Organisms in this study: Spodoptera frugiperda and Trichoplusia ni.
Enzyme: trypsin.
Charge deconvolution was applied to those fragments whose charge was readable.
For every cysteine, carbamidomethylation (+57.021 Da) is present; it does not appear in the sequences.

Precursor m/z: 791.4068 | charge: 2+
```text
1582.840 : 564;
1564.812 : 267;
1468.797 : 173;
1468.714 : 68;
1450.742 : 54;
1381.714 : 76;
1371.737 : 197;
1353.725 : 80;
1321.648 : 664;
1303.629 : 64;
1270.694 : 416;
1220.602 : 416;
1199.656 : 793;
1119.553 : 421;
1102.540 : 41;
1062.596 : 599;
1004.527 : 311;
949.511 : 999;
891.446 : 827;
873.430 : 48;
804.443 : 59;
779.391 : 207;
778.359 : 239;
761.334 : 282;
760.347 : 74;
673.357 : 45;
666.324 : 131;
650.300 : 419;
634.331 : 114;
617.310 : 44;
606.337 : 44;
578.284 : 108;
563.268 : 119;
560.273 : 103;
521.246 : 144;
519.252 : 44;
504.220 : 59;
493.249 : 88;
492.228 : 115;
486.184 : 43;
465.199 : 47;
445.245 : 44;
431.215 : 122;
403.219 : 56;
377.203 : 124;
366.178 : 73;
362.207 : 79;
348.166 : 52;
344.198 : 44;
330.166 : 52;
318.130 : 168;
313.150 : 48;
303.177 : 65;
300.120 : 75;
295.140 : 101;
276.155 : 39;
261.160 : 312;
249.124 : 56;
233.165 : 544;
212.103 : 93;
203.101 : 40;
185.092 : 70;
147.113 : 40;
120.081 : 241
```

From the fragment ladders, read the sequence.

The neutral mass of the precursor (m/z 791.4068, 2+) is 1580.799 Da.

Start at 19.018 (water plus a proton) and follow the y series from the C-terminus:
y1 147.113: +128.095 = K
y2 276.155: +129.042 = E
y3 377.203: +101.048 = T
y4 492.228: +115.025 = D
y5 563.268: +71.040 = A
y6 650.300: +87.032 = S
y7 778.359: +128.059 = Q
y8 891.446: +113.087 = L/I
y9 1004.527: +113.081 = L/I
y10 1119.553: +115.026 = D
y11 1220.602: +101.049 = T
y12 1321.648: +101.046 = T
y13 1468.714: +147.066 = F
From the final y ion to the whole peptide (MH+): 113.09 = L/I

The b ions, taken from the N-terminus, build up from a proton (1.007):
b2 261.160: +260.153 = a gap that fits F + L/I (order open)
b3 362.207: +101.047 = T
b5 578.284: +216.077 = a gap that fits D + T, or E + S (order open)
b7 804.443: +226.159 = a gap consistent with L/I + L/I

The match is LFTTDIIQSADTEK (calculated mass 1580.793 Da). Caveat: nothing in these steps tells L from I.

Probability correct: 99%
Peak assignments: 120.081: imm(F), 147.113: y1, 185.092: int. TT-H2O, 203.101: int. TT, 233.165: a2, 249.124: int. FT, 261.160: b2, 276.155: y2, 300.120: int. TTD-H2O, 318.130: int. TTD, 330.166: int. TDI, 344.198: b3-H2O, 362.207: b3, 377.203: y3, 431.215: int. TTDI, 445.245: b4-H2O, 465.199: int. FTTD, 492.228: y4, 563.268: y5, 578.284: b5, 650.300: y6, 673.357: b6-H2O, 760.347: y7-H2O, 761.334: y7-NH3, 778.359: y7, 804.443: b7, 873.430: y8-H2O, 891.446: y8, 1004.527: y9, 1119.553: y10, 1220.602: y11, 1303.629: y12-H2O, 1321.648: y12, 1468.714: y13